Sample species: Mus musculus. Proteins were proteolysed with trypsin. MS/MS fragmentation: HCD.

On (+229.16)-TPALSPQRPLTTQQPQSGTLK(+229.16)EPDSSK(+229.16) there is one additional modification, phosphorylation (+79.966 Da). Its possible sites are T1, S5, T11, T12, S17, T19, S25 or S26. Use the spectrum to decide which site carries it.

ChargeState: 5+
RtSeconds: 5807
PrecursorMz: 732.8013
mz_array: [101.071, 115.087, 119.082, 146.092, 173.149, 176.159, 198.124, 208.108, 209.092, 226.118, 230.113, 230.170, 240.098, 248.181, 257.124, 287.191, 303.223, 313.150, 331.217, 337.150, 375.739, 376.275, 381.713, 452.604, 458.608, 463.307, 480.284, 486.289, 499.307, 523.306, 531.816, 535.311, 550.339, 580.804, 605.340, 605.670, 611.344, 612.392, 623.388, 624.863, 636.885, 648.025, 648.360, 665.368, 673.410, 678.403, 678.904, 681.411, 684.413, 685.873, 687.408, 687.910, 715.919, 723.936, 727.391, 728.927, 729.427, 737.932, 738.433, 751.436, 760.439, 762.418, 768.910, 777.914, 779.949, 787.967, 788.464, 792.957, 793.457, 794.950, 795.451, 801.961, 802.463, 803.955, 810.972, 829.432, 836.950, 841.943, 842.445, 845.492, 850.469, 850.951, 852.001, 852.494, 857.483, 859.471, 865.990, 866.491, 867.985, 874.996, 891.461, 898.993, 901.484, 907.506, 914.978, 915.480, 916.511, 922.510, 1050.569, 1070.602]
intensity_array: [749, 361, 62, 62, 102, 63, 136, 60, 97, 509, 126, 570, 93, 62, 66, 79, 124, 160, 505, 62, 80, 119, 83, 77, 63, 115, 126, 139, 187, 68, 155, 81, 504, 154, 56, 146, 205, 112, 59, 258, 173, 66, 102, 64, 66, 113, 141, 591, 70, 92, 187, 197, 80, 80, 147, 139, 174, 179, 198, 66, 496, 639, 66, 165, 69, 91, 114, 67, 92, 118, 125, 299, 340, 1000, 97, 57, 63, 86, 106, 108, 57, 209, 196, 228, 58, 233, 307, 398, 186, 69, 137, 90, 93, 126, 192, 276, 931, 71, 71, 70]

It is S5, and not T1, that fits b1 at 331.217, b3 at 499.307 and b4 at 612.392. The signal assigned to b8^2 at 580.804 and b10^2 at 685.873 is compatible with S5 and not with T11. Putting the modification on S5 matches b8^2 at 580.804 and b10^2 at 685.873; putting it on T12 does not. The modified site is S5, giving (+229.16)-TPALS(+79.97)PQRPLTTQQPQSGTLK(+229.16)EPDSSK(+229.16).

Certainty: 0.99
Annotation:
* 101.071 = imm Q
* 198.124 = int. PQ-CO
* 226.118 = int. PQ
* 230.113 = int. TQ
* 230.170 = cleaved tag
* 257.124 = int. QQ
* 303.223 = a1
* 313.150 = int. PQS
* 331.217 = b1
* 376.275 = y1
* 381.713 = y5^2
* 463.307 = y2
* 499.307 = b3
* 531.816 = b8-H3PO4^2
* 550.339 = y3
* 580.804 = b8^2
* 611.344 = y13^3
* 612.392 = b4
* 624.863 = y7^2
* 636.885 = b10-H3PO4^2
* 665.368 = y4
* 681.411 = y8^2
* 685.873 = b10^2
* 687.408 = b11-H3PO4^2
* 687.910 = b11-H3PO4^2 13C
* 727.391 = b11-H2O^2
* 737.932 = b12-H3PO4^2
* 738.433 = b12-H3PO4^2 13C
* 751.436 = y10-H2O^2
* 760.439 = y10^2
* 762.418 = y5
* 777.914 = b12-H2O^2
* 794.950 = y11-H2O^2
* 795.451 = y11-H2O^2 13C
* 801.961 = b13-H3PO4^2
* 802.463 = b13-H3PO4^2 13C
* 803.955 = y11^2
* 841.943 = b13-H2O^2
* 842.445 = b13-H2O^2 13C
* 850.951 = b13^2
* 859.471 = y12-NH3^2
* 865.990 = b14-H3PO4^2
* 866.491 = b14-H3PO4^2 13C
* 867.985 = y12^2
* 891.461 = y6
* 907.506 = y13-H2O^2
* 914.978 = b14^2
* 915.480 = b14^2 13C
* 916.511 = y13^2
* 1050.569 = b18-H3PO4^2